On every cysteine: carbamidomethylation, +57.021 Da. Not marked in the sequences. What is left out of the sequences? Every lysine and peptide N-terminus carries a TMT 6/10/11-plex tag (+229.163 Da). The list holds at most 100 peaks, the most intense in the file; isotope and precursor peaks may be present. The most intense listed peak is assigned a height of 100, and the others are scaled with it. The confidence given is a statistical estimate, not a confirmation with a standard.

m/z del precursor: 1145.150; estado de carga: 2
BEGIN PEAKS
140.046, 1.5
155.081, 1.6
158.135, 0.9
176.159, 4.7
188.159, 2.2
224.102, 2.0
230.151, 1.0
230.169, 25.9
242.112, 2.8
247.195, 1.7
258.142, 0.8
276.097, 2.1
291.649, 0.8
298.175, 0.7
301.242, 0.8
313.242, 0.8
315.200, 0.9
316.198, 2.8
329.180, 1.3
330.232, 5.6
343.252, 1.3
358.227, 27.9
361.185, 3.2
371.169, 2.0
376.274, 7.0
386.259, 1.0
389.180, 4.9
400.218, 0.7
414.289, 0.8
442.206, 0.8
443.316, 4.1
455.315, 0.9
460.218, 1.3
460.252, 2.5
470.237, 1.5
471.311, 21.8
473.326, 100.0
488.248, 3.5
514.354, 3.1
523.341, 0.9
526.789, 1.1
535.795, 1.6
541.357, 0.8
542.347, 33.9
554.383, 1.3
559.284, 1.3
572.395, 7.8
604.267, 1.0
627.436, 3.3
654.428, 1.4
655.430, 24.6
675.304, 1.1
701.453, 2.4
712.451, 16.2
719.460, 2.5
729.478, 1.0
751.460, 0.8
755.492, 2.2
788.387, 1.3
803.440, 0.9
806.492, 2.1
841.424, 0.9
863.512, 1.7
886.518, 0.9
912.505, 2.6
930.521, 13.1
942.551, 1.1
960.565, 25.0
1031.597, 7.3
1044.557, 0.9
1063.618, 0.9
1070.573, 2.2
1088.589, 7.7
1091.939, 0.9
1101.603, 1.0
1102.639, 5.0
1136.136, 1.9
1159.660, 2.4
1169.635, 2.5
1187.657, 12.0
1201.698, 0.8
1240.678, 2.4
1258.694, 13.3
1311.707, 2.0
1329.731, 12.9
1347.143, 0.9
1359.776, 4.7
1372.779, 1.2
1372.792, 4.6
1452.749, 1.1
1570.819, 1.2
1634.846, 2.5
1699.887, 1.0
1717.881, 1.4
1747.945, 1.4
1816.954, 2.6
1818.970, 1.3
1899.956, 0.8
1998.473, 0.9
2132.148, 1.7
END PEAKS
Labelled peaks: 376.274 = y1, 473.326 = y2, 572.395 = y3, 719.460 = y4, 806.492 = y5, 863.512 = y6, 960.565 = y7, 1031.597 = y8, 1102.639 = y9, 1201.698 = y10, 1359.776 = y12, 1747.945 = y15, 1818.970 = y16, 358.227 = b1, 471.311 = b2, 542.347 = b3, 655.430 = b4, 712.451 = b5, 930.521 = b6, 1088.589 = b8, 1187.657 = b9, 1258.694 = b10, 1329.731 = b11, 1816.954 = b16, 455.315 = y2-H2O, 554.383 = y3-H2O, 701.453 = y4-H2O, 942.551 = y7-H2O, 912.505 = b6-H2O, 1070.573 = b8-H2O, 1169.635 = b9-H2O, 1240.678 = b10-H2O, 1311.707 = b11-H2O, 1699.887 = b15-H2O, 330.232 = a1, 443.316 = a2, 514.354 = a3, 627.436 = a4, 1159.660 = a9, 1136.136 = parent-H2O++, 155.081 = PG internal, 224.102 = PGS-H2O internal, 242.112 = PGS internal, 258.142 = TGV internal, 276.097 = GW[Dioxidation] internal, 329.180 = TGVA internal, 389.180 = IGW[Dioxidation] internal, 460.218 = AIGW[Dioxidation] internal, 488.248 = PGSFV internal, 230.169 = cleaved tag
Candidate sequences: {"QIAIGW[Dioxidation]TGVAAPGSFVPK": "90%"}
Modified residues: dioxidation on W6; Protein: Thyroglobulin type-1 domain-containing protein (NEMVEDRAFT_v1g1387, A7S7C4); Protein positions: 63-80; Species: Nematostella vectensis

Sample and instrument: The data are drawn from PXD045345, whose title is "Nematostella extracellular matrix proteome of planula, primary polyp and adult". Derived from Nematostella vectensis. The peptides come from proteins digested with trypsin. Measurements were performed with Q Exactive as the instrument.